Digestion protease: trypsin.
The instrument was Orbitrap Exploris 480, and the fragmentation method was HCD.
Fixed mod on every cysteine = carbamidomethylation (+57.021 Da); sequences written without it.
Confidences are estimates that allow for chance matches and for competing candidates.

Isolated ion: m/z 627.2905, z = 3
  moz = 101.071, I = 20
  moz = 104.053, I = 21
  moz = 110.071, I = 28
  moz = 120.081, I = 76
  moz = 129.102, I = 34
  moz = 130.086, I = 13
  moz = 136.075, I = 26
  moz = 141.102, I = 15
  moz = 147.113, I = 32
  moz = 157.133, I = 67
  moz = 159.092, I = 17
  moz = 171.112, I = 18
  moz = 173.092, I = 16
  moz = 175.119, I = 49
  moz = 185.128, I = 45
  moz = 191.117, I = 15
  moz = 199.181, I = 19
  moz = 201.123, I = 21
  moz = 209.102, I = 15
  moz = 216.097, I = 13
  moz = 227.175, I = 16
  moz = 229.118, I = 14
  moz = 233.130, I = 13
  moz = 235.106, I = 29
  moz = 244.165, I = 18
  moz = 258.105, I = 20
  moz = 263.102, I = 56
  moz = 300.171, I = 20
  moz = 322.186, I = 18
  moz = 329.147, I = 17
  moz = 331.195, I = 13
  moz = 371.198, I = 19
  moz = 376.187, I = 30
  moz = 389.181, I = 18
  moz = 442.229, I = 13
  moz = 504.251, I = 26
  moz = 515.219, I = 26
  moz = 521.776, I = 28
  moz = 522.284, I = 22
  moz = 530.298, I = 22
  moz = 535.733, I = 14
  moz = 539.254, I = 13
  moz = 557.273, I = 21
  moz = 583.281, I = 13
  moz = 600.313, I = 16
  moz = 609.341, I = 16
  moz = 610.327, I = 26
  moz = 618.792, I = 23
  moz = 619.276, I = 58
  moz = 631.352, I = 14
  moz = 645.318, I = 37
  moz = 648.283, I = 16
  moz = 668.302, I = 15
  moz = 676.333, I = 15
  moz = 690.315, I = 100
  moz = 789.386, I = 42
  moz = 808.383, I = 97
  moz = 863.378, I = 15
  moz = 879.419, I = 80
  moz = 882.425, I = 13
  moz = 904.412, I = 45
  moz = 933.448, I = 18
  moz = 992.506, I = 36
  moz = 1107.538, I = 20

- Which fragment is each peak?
  175.119 = y1 +R | 504.251 = y5 | 619.276 = y6 +D | 690.315 = y7 +A | 789.386 = y8 +V | 904.412 = y9 +D | 389.181 = b3 +M[Oxidation]IQ | 648.283 = b5 +MQ | 863.378 = b7 +TN | 557.273 = y11-H2O++ | 233.130 = a2 | 216.097 = internal-SGA | 442.229 = internal-NLDV | 101.071 = imm Q | 104.053 = imm M

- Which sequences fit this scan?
  M[Oxidation]IQMQTNLDVADNSGAR [probable, 85%]; else MIQM[Oxidation]QTNLDVADNSGAR [unlikely, 15%]
Probably co-isolated: FDLAYDGTGPAK (2+, m/z 627.81): 147.113 = y1 | 263.102 = b2 | 376.187 = b3 | 645.318 = y7 | 808.383 = y8 | 879.419 = y9 | 992.506 = y10